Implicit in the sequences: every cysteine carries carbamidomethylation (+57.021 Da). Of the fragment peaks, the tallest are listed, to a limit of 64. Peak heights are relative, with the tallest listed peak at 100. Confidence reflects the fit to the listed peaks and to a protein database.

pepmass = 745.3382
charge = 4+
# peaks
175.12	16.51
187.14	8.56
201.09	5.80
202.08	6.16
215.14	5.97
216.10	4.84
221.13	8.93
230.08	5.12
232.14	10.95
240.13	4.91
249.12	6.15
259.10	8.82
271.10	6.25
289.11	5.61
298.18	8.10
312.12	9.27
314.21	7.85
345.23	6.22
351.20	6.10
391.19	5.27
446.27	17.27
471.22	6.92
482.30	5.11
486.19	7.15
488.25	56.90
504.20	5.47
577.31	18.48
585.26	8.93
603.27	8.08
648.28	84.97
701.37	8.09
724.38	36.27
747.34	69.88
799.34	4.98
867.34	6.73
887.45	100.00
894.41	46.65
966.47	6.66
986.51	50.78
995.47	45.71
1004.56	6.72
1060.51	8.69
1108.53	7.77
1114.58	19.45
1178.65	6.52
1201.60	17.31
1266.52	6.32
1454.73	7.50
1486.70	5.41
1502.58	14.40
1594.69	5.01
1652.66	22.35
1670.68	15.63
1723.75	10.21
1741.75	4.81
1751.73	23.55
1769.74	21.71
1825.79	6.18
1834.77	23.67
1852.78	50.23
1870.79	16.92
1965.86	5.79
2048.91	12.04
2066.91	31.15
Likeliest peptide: EEAEKPDFCN(deam)GHSPAVTITFVCPSER [moderate]
Measured neutral mass: 2977.324 Da
Assignments: y1 175.12, y3 391.19, y4 488.25, y5 648.28, y6 747.34, y7 894.41, y8 995.47, b7 799.34, b13 1502.58, b15 1670.68, b16 1769.74, b17 1870.79, y4-17 471.22, b3-18 312.12, b15-18 1652.66, b16-18 1751.73, b17-18 1852.78, b18-18 1965.86, b19-18 2066.91, a16 1741.75, int TI-28 187.14, int EA 201.09, int TI 215.14, int TF-28 221.13, int TF 249.12, int VTI 314.21, int PAVTI 482.30

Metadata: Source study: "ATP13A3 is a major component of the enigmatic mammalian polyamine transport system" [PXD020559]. Organism: Cricetulus griseus. The study asks why mutant Chinese hamster ovary cells (CHO-MG) take up less polyamine and resist the polyamine synthesis inhibitor MGBG. Label-free membrane proteomics compared four biological replicates each of wild-type CHO and CHO-MG cells, alongside genome sequencing and knockdown or complementation of ATP13A3. The sample: strain: CHO cells; material: cells; extract: membrane fraction. The protease here was trypsin. The data come from Q Exactive HF. Processing: isotope clusters collapsed and converted to charge 1; other peaks left as measured.